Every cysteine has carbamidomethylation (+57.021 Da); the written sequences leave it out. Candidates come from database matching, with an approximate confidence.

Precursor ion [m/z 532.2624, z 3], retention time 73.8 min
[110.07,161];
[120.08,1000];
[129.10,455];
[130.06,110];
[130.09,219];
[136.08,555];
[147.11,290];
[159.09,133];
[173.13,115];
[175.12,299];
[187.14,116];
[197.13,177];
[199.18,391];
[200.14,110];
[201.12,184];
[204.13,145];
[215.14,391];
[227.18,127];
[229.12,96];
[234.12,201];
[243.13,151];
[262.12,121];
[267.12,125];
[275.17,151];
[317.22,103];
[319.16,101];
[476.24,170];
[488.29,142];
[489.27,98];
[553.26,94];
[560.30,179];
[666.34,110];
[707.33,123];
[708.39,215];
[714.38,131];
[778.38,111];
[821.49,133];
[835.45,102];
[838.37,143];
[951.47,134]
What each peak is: 147.11 is y1, 319.16 is y3, 489.27 is y5, 560.30 is y6, 707.33 is y7, 778.38 is y8, 262.12 is b2, 129.10 is y1-18, 130.09 is y1-17, 714.38 is y8-64, 234.12 is a2, 120.08 is immonium F
Peptide matches: {"NFAEIEIAM[Oxidation]AAVGDK": "confident"}
Calculated mass: 1593.7709 Da
Bond coverage: 7 of 14
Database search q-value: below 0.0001
Protein's organism: Nasonia vitripennis
Measured neutral mass: 1593.765 Da
Order not fixed by the main ion series: N1-F2, A3-I7, A11-V12, G13-D14

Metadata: This one is from Nasonia vitripennis. The proteins had been digested by trypsin. The peptides were measured on Q Exactive HF.